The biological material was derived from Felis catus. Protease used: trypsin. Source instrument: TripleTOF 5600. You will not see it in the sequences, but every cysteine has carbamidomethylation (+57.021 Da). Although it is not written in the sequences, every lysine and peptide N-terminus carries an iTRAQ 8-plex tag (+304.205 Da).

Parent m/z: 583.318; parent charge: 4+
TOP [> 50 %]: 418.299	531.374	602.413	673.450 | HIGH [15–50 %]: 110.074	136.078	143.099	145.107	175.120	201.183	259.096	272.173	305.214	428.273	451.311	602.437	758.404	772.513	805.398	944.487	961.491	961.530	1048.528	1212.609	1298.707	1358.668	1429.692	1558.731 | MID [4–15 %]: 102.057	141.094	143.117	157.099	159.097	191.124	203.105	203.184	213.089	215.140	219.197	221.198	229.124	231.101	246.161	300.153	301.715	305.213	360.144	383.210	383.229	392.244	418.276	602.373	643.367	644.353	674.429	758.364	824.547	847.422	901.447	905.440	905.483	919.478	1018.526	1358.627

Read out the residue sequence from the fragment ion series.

The precursor at m/z 583.318 with charge 4+ has a neutral mass of 2329.243 Da.

Reading the y ions from the C-terminus, with water plus a proton (19.018) as the start:
y1 175.120: +156.102 = R
y2 272.173: +97.053 = P
y3 428.273: +156.100 = R
y? 961.491: +533.218 = an unassigned stretch
y? 1048.528: +87.037 = S
y? 1358.668: +310.140 = a gap, perhaps F + Y
y? 1429.692: +71.024 = A
y? 1558.731: +129.039 = E
From the last y ion to the whole peptide (MH+): 771.52 = an unassigned stretch

b-ion series, N-terminus onward, starting at 1.007 (a proton):
b1 418.299: +417.292 = L/I with the terminal +304.21
b2 531.374: +113.075 = L/I
b3 602.413: +71.039 = A
b4 673.450: +71.037 = A
b5 772.513: +99.063 = V

The steps fix LLAAVEA[310.140]S[533.218]RPR, where a mass stands for residues that they leave open. Each L may be isoleucine.

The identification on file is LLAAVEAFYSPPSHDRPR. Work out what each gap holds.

Gap 310.140 -> FY (310.132)
Gap 533.218 -> PPSHD (533.223)
The peptide's calculated mass is 2329.249 Da.

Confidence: 99%
Annotated peaks: immonium Y = 136.078; y1 = 175.120; y2 = 272.173; internal AVE = 300.153; whole tag = 305.213; b1 = 418.299; y3 = 428.273; b2 = 531.374; b3 = 602.413; b4 = 673.450; b5 = 772.513; y7-NH3 = 847.422; y8-NH3 = 944.487; y8 = 961.491; y9 = 1048.528; y11 = 1358.668; y12 = 1429.692; y13 = 1558.731